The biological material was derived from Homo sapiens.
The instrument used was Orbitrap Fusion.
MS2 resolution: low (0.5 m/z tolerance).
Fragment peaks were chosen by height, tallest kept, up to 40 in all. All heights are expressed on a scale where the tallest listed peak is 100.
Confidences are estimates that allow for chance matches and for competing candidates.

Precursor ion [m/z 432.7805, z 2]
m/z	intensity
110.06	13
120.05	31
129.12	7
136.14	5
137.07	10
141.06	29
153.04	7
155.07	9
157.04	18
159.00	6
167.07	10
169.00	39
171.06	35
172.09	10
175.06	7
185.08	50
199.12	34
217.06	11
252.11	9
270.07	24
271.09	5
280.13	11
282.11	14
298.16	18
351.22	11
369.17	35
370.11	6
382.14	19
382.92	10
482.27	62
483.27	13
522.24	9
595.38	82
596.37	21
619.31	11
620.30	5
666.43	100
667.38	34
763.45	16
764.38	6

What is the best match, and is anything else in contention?
TPALIALR(+10.01) (prob. 99%)

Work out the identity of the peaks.
185.08 y(1), 298.16 y(2), 369.17 y(3), 482.27 y(4), 595.38 y(5), 666.43 y(6), 763.45 y(7), 382.14 y(7)++, 199.12 b(2), 270.07 b(3), 167.07 y(1)-H2O, 280.13 y(2)-H2O, 351.22 y(3)-H2O, 252.11 b(3)-H2O, 171.06 a(2), 370.11 y(3) isotope, 483.27 y(4) isotope, 596.37 y(5) isotope, 667.38 y(6) isotope, 764.38 y(7) isotope

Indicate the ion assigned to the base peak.
The m/z 666.43 peak is y(6), meaning the last 6 residues (ALIALR), charge 1+.

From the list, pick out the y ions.
y1, y2, y3, y4, y5, y6 and y7.